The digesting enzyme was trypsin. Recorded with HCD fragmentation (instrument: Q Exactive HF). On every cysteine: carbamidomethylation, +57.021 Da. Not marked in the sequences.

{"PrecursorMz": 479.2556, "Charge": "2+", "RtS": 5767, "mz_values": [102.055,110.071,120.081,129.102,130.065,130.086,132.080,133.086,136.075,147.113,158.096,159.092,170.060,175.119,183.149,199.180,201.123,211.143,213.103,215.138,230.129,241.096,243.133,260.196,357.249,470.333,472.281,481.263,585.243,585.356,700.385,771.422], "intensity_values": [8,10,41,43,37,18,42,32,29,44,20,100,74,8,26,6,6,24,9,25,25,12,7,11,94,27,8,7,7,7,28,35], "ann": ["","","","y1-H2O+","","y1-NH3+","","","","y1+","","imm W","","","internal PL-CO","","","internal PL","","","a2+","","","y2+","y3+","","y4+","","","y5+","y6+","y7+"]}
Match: WADLDPLK (very strong)
Modifications: none
Elemental formula: C45H68N10O13
Monoisotopic mass: 956.4967 Da
Explained intensity: 53%
Neutral mass: 956.497 Da
Order not shown by the fragments: none